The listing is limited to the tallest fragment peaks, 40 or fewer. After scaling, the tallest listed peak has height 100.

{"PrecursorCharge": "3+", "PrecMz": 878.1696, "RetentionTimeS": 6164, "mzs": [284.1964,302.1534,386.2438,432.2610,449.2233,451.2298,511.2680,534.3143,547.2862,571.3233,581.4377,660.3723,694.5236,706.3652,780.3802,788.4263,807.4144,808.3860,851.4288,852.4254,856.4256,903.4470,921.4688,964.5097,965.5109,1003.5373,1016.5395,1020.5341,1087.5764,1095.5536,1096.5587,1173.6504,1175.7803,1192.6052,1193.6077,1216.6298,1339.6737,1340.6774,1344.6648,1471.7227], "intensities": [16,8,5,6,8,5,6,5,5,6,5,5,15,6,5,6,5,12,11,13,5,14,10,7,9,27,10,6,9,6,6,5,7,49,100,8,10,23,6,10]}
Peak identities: b(6) (694.5236) | y(8) (903.4470) | y(17)(2+) (921.4688) | y(9) (1016.5395) | y(10) (1087.5764) | y(11) (1216.6298) | y(7) (788.4263) | y(4) (432.2610) | y(12) (1344.6648) | y(5) (547.2862) | b(5) (581.4377) | y(6) (660.3723)
Assignment: KLLLLIPTDPAIQEALDQLDSLGR
Assignment confidence: confident
Mods: none
Chemical formula: C118H202N30O37
Monoisotopic mass: 2631.4847 Da
Precursor mass error: +0.9 ppm
Cleavages seen: 12 of 23
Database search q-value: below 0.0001
From protein: Ubiquitin carboxyl-terminal hydrolase 24 (USP24, Q9UPU5)
Protein's organism: Homo sapiens
Measured neutral mass: 2631.487 Da
Residues the ladder does not order: K1-L5, T8-I12, S21-R24

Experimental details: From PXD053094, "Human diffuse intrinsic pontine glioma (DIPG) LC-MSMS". The sample originates from Homo sapiens. The sample: material: anti-Flag immunoprecipitate from whole-cell lysate; extract: Flag affinity pull-down, SDS-PAGE gel bands. Proteins were subjected to digestion with trypsin. Which instrument and fragmentation? Q Exactive HF and HCD.